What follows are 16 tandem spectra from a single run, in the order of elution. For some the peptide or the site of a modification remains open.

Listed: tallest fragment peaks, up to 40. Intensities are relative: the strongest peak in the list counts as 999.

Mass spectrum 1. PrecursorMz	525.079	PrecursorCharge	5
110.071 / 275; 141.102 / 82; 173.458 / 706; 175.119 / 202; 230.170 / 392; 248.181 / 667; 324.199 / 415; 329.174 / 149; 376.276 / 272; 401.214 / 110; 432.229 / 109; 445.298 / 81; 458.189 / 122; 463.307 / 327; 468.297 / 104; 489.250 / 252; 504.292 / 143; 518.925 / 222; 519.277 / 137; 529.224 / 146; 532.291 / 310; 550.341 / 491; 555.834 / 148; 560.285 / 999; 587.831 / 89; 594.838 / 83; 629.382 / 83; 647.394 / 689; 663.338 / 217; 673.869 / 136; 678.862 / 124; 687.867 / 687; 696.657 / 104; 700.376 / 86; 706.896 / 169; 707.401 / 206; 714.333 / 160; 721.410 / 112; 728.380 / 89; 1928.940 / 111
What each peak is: cleaved tag at 230.170, y_4^2 at 324.199, y_1 at 376.276, b_2 at 432.229, y_2-H2O at 445.298, internal-PASDS at 458.189, y_2 at 463.307, b_3 at 489.250, internal-PGSSEA at 529.224, a_4 at 532.291, y_3 at 550.341, b_4 at 560.285, y_4-H2O at 629.382, y_4 at 647.394, b_10-H2O^2 at 678.862, b_10^2 at 687.867, b_6 at 728.380
Best match: (tmt)-SDGAPASDSK(tmt)PGSSEAAPSSK(tmt) picked at isotope +1
ID confidence: 90%
Matched intensity: 56%
Measured neutral mass: 2620.359 Da (M+1 peak)

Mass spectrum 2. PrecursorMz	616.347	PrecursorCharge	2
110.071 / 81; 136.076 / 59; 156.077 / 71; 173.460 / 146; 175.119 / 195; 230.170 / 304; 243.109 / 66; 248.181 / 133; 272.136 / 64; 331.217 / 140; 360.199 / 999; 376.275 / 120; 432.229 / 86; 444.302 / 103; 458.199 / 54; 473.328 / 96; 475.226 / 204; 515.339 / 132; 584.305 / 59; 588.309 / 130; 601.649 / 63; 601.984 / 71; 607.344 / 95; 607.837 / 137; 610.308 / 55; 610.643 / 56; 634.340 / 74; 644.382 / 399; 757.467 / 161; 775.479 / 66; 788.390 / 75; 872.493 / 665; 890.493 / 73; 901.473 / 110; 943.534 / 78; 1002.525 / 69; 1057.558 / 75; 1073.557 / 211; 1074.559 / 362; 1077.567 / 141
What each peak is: y_1 at 175.119, cleaved tag at 230.170, y_2-NH3 at 272.136, b_1 at 331.217, y_3 at 360.199, b_2 at 444.302, y_4-NH3 at 458.199, y_4 at 475.226, b_3 at 515.339, y_5 at 588.309, prec-H2O^2 at 607.344, prec-NH3^2 at 607.837, b_4 at 644.382, b_5 at 757.467, y_7 at 788.390, b_6 at 872.493, y_8 at 901.473, b_7 at 943.534
Best match: (tmt)-TLAEIN(deam)ANR
ID confidence: 99%
Matched intensity: 64%
Measured neutral mass: 1230.679 Da

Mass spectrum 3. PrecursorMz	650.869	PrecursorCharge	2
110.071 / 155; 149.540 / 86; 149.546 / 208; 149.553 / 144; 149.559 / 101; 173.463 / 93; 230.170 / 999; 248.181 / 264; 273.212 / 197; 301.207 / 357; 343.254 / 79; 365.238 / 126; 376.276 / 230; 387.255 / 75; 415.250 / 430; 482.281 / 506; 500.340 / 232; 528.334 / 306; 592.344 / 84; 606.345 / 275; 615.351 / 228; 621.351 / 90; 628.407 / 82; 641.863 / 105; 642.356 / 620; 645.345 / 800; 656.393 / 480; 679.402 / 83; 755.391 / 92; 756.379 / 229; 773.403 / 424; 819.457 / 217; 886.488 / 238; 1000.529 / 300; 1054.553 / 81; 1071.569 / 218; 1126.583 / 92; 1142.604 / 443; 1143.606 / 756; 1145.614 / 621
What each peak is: -
Best match: unassigned
Measured neutral mass: 1299.723 Da

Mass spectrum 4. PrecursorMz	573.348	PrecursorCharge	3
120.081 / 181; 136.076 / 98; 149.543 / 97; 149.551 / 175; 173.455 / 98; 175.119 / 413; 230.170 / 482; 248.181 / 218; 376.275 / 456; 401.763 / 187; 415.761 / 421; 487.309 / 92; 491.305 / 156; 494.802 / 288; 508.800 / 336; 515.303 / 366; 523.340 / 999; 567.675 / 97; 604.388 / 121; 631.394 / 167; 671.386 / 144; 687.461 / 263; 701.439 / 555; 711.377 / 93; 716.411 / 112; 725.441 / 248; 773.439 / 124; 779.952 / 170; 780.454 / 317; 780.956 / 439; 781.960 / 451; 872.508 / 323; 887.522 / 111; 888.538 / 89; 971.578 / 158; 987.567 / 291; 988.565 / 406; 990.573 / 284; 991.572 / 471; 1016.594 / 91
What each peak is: cleaved tag at 230.170, y_1 at 376.275, b_3^2 at 415.761, y_2 at 491.305, b_4^2 at 508.800, y_3 at 604.388, b_7^2 at 671.386, y_4 at 701.439, y_5 at 887.522, b_4 at 1016.594
Best match: (tmt)-K(tmt)NEWPLDK(tmt) picked at isotope +1
ID confidence: 99%
Matched intensity: 27%
Measured neutral mass: 1717.022 Da (M+1 peak)

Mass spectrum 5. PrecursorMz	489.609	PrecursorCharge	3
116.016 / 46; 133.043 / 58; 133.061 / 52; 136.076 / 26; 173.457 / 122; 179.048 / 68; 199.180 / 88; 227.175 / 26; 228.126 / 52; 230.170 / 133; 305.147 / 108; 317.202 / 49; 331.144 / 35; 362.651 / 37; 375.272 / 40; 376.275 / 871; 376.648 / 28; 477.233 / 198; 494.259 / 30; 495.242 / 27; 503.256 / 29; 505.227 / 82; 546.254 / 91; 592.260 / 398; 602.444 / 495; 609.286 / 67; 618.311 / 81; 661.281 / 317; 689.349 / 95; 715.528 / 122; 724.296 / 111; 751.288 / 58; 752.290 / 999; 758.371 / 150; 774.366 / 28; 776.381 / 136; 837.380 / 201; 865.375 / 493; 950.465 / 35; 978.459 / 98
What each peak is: imm C(cam) at 133.043, internal-LL-CO at 199.180, internal-LL at 227.175, cleaved tag at 230.170, b_1 at 317.202, y_1 at 376.275, b_2 at 477.233, b_3 at 592.260, y_3 at 602.444, y_4 at 715.528, a_4 at 724.296, b_4 at 752.290, a_5 at 837.380, b_5 at 865.375, a_6 at 950.465, b_6 at 978.459
Best match: (tmt)-SC(cam)N(deam)C(cam)LLLK(tmt)
ID confidence: 99%
Matched intensity: 71%
Measured neutral mass: 1465.805 Da

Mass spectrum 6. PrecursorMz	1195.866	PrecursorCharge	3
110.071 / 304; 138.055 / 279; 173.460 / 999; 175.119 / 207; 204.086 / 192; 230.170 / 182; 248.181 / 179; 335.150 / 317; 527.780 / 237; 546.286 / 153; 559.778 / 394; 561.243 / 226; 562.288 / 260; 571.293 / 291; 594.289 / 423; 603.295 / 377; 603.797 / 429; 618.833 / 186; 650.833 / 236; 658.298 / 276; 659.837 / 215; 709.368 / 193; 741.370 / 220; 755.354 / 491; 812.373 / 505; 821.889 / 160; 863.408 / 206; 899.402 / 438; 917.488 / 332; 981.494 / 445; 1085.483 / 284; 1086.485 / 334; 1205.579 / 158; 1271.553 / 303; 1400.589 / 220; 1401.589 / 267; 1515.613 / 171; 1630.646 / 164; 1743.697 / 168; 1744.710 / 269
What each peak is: imm H at 110.071, y_1 at 175.119, cleaved tag at 230.170, y_2 at 335.150, b_8^2 at 559.778, y_4 at 561.243, b_9-H2O^2 at 594.289, b_9^2 at 603.295, b_9^2 13C at 603.797, b_10-H2O^2 at 650.833, y_5 at 658.298, b_10^2 at 659.837, b_11^2 at 741.370, y_6 at 755.354, y_7 at 812.373, y_8 at 899.402, b_7-CH4SO at 917.488, b_7 at 981.494, y_9 at 1085.483, y_9 13C at 1086.485, b_9 at 1205.579, y_11 at 1271.553, y_12 at 1400.589, y_12 13C at 1401.589, y_13 at 1515.613, y_15 at 1743.697, y_15 13C at 1744.710
Best match: (tmt)-GFTM(ox)IGEHSIYC(cam)TVNNDEGEWSGPPPEC(cam)R picked at isotope +1
ID confidence: 90%
Also possible: (tmt)-GFTM(ox)IGEHSIYC(cam)TVNN(deam)DEGEWSGPPPEC(cam)R (prob. 10%)
Matched intensity: 70%
Measured neutral mass: 3584.576 Da (M+1 peak)

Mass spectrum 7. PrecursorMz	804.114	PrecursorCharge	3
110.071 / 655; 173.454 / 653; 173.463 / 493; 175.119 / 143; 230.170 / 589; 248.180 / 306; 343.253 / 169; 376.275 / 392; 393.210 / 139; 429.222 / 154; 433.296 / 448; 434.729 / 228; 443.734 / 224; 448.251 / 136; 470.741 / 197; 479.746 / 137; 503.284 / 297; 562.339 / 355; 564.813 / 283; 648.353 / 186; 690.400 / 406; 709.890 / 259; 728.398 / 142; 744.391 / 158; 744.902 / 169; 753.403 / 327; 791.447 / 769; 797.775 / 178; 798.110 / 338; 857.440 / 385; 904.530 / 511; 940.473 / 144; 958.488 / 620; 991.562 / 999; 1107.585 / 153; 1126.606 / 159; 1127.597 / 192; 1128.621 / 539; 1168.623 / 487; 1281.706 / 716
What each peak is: imm H at 110.071, cleaved tag at 230.170, b_1 at 343.253, y_1 at 376.275, y_2 at 433.296, b_2 at 503.284, y_3 at 562.339, y_8^2 at 564.813, y_4 at 690.400, b_10^2 at 709.890, b_4 at 728.398, b_11-H2O^2 at 744.391, b_11^2 at 753.403, y_5 at 791.447, prec-H2O^3 at 797.775, prec-NH3^3 at 798.110, b_5 at 857.440, y_6 at 904.530, b_6-H2O at 940.473, b_6 at 958.488, y_7 at 991.562, y_8 at 1128.621, b_8 at 1168.623, b_9 at 1281.706
Best match: (tmt)-IC(cam)PQETPLLHSLTQEGK(tmt) picked at isotope +1
ID confidence: 99%
Matched intensity: 73%
Measured neutral mass: 2409.320 Da (M+1 peak)

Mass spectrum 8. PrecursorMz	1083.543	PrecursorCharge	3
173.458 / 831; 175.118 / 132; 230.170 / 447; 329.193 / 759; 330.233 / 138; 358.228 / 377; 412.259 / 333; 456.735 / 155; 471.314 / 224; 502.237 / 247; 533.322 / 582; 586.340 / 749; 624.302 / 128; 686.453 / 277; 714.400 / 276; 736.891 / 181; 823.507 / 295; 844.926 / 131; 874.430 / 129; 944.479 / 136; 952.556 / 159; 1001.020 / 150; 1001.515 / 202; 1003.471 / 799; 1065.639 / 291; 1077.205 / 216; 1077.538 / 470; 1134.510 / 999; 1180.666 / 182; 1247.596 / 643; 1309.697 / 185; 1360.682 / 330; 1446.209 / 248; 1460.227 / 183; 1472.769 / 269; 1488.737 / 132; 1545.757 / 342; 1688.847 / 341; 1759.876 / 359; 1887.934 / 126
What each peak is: y_1 at 175.118, cleaved tag at 230.170, y_3 at 329.193, a_1 at 330.233, b_1 at 358.228, y_5^2 at 412.259, b_2 at 471.314, y_7^2 at 533.322, b_3 at 586.340, y_4 at 686.453, b_4 at 714.400, y_10^2 at 736.891, y_5 at 823.507, y_12^2 at 844.926, b_5 at 874.430, y_14^2 at 944.479, y_6 at 952.556, y_15^2 at 1001.020, y_15^2 13C at 1001.515, b_6 at 1003.471, y_7 at 1065.639, prec-H2O^3 at 1077.205, prec-NH3^3 at 1077.538, b_7 at 1134.510, y_8 at 1180.666, b_8 at 1247.596, y_9 at 1309.697, b_9 at 1360.682, b_20^2 at 1460.227, y_10 at 1472.769, b_10 at 1488.737, y_12 at 1688.847, y_13 at 1759.876, y_14 at 1887.934
Best match: (tmt)-QLDQC(cam)EMILQASEYEDLEHK(tmt)PGR picked at isotope +1
ID confidence: 99%
Matched intensity: 85%
Measured neutral mass: 3247.607 Da (M+1 peak)

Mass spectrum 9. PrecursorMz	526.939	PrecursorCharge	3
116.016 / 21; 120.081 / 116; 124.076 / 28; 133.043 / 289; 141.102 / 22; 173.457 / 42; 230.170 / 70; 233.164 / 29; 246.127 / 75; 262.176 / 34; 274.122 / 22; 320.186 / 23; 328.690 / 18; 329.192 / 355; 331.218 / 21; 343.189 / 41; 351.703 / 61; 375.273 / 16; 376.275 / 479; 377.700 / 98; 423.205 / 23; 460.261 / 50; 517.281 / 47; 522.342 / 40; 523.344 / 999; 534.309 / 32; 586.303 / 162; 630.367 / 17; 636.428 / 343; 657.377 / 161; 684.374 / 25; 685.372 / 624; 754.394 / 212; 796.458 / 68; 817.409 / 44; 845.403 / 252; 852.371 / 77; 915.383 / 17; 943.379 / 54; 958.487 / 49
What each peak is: imm F at 120.081, imm C(cam) at 133.043, cleaved tag at 230.170, internal-C(cam)L-CO at 246.127, y_2^2 at 262.176, internal-C(cam)L at 274.122, b_1 at 331.218, y_1 at 376.275, b_2 at 460.261, b_3 at 517.281, y_2 at 523.344, b_4-H3PO4 at 586.303, y_3 at 636.428, b_5-H3PO4 at 685.372, y_4 at 796.458, b_6-H3PO4 at 845.403, a_6 at 915.383, b_6 at 943.379, b_7-H3PO4 at 958.487
Best match: (tmt)-TEGS(ph)VC(cam)LFK(tmt)
ID confidence: 99%
Matched intensity: 73%
Measured neutral mass: 1577.795 Da

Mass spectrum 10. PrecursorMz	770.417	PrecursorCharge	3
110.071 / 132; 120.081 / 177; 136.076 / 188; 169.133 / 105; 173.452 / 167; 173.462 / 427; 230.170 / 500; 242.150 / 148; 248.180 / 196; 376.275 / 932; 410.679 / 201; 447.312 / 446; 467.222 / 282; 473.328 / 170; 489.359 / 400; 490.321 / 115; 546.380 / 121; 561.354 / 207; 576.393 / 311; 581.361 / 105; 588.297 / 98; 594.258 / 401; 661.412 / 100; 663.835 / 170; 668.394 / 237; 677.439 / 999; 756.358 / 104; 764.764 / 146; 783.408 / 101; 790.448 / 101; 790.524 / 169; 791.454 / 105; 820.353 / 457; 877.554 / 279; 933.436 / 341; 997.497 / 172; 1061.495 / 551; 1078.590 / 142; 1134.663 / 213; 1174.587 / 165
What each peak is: cleaved tag at 230.170, internal-LQ at 242.150, y_1 at 376.275, y_2 at 489.359, y_3 at 576.393, b_3 at 594.258, y_4 at 677.439, b_5-CH4SO at 756.358, y_5 at 790.524, b_5 at 820.353, y_6 at 877.554, b_6 at 933.436, b_7-CH4SO at 997.497, b_7 at 1061.495, y_9 at 1134.663, b_8 at 1174.587
Best match: (tmt)-M(ox)GC(cam)PELQIGEASITSLK(tmt) picked at isotope +1
ID confidence: 99%
Matched intensity: 59%
Measured neutral mass: 2308.229 Da (M+1 peak)

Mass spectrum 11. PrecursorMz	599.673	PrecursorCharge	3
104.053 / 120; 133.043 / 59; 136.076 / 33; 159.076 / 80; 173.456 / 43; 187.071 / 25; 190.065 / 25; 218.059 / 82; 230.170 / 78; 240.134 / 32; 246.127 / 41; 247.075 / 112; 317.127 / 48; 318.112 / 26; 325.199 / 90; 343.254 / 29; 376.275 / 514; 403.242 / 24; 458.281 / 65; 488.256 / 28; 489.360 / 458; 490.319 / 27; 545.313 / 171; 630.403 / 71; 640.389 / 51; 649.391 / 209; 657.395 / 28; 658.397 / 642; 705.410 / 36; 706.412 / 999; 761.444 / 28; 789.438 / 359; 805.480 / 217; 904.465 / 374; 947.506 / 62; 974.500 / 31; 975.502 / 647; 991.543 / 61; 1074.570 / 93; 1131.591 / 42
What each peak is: imm M at 104.053, imm C(cam) at 133.043, internal-GC(cam)-CO at 190.065, internal-GC(cam) at 218.059, cleaved tag at 230.170, internal-VGC(cam) at 317.127, y_3^2 at 325.199, b_1 at 343.254, y_1 at 376.275, y_5^2 at 403.242, b_2 at 458.281, y_2 at 489.360, b_3 at 545.313, a_4 at 630.403, b_4-H2O at 640.389, y_3 at 649.391, b_4 at 658.397, y_4 at 706.412, y_5 at 805.480
Best match: (tmt)-IDSLM(ox)NAVGC(cam)LK(tmt) picked at isotope +2
ID confidence: 90%
Also possible: (tmt)-IDSLM(ox)N(deam)AVGC(cam)LK(tmt) picked at isotope +1 (prob. 10%)
Matched intensity: 64%
Measured neutral mass: 1795.997 Da (M+2 peak)

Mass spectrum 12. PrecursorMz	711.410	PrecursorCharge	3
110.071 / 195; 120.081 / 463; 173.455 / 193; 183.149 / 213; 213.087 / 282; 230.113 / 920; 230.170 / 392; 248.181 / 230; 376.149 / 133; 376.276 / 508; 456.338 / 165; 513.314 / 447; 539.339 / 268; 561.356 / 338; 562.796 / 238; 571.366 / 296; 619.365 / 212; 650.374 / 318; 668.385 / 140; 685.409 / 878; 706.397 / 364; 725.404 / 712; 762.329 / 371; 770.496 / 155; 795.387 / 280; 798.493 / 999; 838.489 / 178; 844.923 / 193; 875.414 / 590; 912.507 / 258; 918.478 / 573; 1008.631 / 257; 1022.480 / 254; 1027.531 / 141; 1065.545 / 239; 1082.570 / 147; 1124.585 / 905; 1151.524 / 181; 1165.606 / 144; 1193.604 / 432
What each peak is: imm H at 110.071, cleaved tag at 230.170, internal-PDY at 376.149, b_2 at 456.338, y_4 at 513.314, y_9^2 at 562.796, b_3 at 571.366, y_5 at 650.374, b_4-NH3 at 668.385, b_4 at 685.409, a_5 at 770.496, b_5 at 798.493, y_7 at 912.507, b_7 at 1008.631, y_8 at 1027.531, y_9 at 1124.585
Best match: (tmt)-LLN(deam)NLPLPDYVHPQLR
ID confidence: 95%
Matched intensity: 42%
Measured neutral mass: 2131.208 Da

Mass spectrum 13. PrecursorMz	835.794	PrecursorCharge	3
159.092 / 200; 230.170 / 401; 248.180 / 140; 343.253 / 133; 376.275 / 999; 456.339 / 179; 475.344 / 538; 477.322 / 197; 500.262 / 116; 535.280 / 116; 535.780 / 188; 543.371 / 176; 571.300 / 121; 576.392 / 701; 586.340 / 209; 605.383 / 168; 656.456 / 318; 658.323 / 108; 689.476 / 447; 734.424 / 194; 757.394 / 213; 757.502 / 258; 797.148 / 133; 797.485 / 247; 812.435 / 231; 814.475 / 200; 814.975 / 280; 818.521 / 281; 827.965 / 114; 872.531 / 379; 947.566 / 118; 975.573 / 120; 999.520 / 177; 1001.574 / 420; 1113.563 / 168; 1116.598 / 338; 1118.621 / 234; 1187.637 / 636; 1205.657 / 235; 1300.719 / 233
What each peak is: cleaved tag at 230.170, b_1 at 343.253, y_1 at 376.275, b_2 at 456.339, y_2 at 475.344, b_3 at 543.371, y_3 at 576.392, b_4 at 656.456, y_4 at 689.476, b_5 at 757.502, y_5 at 818.521, b_6 at 872.531, y_6 at 947.566, b_7 at 1001.574, b_8 at 1116.598, y_8 at 1118.621, b_9 at 1187.637, y_9 at 1205.657, b_10 at 1300.719
Best match: (tmt)-LISLTDEN(deam)ALSGNEELTVK(tmt)
ID confidence: 99%
Matched intensity: 66%
Measured neutral mass: 2504.360 Da

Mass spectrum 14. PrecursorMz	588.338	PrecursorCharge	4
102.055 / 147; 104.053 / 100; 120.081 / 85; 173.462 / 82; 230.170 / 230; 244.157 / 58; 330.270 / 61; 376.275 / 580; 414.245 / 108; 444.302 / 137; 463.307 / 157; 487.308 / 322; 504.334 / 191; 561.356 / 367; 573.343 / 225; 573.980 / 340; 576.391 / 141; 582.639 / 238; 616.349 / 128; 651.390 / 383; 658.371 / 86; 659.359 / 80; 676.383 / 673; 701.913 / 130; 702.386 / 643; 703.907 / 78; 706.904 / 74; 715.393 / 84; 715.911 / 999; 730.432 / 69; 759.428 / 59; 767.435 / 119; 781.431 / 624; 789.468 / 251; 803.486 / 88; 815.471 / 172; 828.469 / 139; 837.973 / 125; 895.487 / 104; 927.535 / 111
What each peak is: imm E at 102.055, imm M at 104.053, cleaved tag at 230.170, y_2-NH3^2 at 244.157, y_1 at 376.275, b_2 at 444.302, y_2-NH3 at 487.308, y_2 at 504.334, y_3 at 561.356, b_3 at 573.343, internal-EK(tmt)E at 616.349, b_7^2 at 651.390, y_4-H2O at 658.371, y_4-NH3 at 659.359, y_4 at 676.383, b_4 at 702.386, y_8^2 at 703.907, b_8-H2O^2 at 706.904, b_8^2 at 715.911, y_9-H2O^2 at 759.428, b_9^2 at 781.431, y_5 at 789.468, b_5 at 815.471, b_10^2 at 837.973, b_11^2 at 895.487
Best match: (tmt)-TIEELEK(tmt)EMLN(deam)GQK(tmt)
ID confidence: 99%
Matched intensity: 78%
Measured neutral mass: 2349.323 Da

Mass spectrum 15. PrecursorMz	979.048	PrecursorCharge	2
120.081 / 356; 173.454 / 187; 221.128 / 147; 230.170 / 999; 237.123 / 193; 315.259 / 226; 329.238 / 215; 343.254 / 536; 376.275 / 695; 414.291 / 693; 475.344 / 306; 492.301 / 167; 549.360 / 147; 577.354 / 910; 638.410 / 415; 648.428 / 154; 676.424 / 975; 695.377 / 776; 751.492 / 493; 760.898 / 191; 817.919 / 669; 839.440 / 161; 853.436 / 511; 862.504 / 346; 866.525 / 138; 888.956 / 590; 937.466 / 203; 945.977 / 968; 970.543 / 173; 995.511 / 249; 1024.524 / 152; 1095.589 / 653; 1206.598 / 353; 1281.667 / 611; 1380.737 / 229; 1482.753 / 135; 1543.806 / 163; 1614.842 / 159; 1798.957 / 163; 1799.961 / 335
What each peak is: cleaved tag at 230.170, a_1 at 315.259, b_1 at 343.254, y_1 at 376.275, b_2 at 414.291, y_2 at 475.344, a_3 at 549.360, b_3 at 577.354, y_3 at 638.410, a_4 at 648.428, b_4 at 676.424, y_4 at 751.492, b_5 at 862.504, y_5 at 866.525, y_7 at 1095.589, b_8 at 1206.598, y_8 at 1281.667, y_9 at 1380.737, b_10 at 1482.753, y_10 at 1543.806, y_11 at 1614.842
Best match: (tmt)-LAYVWNN(deam)DIYVK(tmt)
ID confidence: 90%
Also possible: (tmt)-LAYVWN(deam)NDIYVK(tmt) (prob. 10%)
Matched intensity: 59%
Measured neutral mass: 1956.081 Da

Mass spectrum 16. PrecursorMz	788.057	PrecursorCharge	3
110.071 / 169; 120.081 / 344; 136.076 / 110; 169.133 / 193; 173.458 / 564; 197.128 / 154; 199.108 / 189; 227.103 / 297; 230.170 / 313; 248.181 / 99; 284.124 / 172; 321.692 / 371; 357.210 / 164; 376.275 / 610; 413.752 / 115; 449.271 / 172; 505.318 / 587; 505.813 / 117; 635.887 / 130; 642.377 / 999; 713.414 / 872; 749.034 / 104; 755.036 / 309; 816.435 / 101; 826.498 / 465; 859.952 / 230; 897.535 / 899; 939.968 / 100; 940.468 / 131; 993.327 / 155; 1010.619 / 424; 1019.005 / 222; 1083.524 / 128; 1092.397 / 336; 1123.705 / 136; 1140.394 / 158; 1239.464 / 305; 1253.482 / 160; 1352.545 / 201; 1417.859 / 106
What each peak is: imm H at 110.071, imm F at 120.081, a_2 at 169.133, b_2 at 197.128, internal-PE-CO at 199.108, internal-PE at 227.103, cleaved tag at 230.170, internal-PEG at 284.124, y_3^2 at 321.692, y_4^2 at 357.210, y_1 at 376.275, y_5^2 at 413.752, y_6^2 at 449.271, y_2 at 505.318, y_7^2 at 505.813, y_9^2 at 635.887, y_3 at 642.377, y_4 at 713.414, y_18^3 at 755.036, y_12^2 at 816.435, y_5 at 826.498, y_13^2 at 859.952, y_6 at 897.535, y_14^2 at 939.968, y_14^2 13C at 940.468, y_7 at 1010.619, y_16^2 at 1019.005, y_17^2 at 1083.524, b_10 at 1092.397, y_8 at 1123.705, b_11 at 1239.464, b_12 at 1352.545
Best match: VPEGTC(cam)SDMDFLIALAHEK(tmt)
ID confidence: 99%
Matched intensity: 87%
Measured neutral mass: 2361.149 Da

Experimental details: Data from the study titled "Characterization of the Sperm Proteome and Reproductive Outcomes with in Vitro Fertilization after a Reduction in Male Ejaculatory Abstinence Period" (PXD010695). organism=Homo sapiens. Conditions of this sample: material: sperm from semen; clinical group: normal. Peptides were generated by digestion with trypsin. Instrument: Orbitrap Fusion (fragmentation by HCD).